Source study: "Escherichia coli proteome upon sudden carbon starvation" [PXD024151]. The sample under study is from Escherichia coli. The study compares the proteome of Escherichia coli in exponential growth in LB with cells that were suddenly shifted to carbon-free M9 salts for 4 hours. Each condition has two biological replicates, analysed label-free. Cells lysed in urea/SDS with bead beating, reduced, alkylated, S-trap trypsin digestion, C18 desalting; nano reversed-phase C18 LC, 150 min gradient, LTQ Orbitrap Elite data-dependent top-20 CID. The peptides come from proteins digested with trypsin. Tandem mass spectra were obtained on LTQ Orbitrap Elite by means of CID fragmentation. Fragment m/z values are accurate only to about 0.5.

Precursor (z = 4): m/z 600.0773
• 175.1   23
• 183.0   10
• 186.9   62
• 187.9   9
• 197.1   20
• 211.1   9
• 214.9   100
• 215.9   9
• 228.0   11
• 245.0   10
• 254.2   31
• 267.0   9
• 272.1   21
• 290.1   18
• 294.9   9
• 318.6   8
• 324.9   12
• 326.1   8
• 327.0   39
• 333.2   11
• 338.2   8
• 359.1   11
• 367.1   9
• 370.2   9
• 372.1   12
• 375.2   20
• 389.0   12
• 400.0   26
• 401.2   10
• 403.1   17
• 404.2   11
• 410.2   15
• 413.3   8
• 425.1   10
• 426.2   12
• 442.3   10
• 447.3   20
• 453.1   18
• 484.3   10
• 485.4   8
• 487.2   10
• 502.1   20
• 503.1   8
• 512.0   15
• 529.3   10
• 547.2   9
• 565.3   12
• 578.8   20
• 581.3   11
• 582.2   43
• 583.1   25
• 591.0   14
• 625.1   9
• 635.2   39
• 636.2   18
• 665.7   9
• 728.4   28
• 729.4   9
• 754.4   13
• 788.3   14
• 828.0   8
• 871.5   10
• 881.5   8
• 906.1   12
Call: LTGMVQDAQQNKLVVHPYTVR (99%)
Mods: none | Chemical formula: C105H173N31O31S | Precursor error: +6.9 ppm | Intensity explained: 33% | Taxon: Escherichia coli | Residues the ladder does not order: L1-T2, Q6-V14, V15-H16, P17-Y18, T19-V20
Peak assignments: 175.1 y(1) | 186.9 a(2) | 214.9 b(2) | 272.1 b(3) | 375.2 y(3) | 403.1 b(4) | 502.1 b(5) | 503.1 b(5) isotope | 635.2 y(5) | 636.2 y(5) isotope | 788.3 a(8) | 871.5 y(7)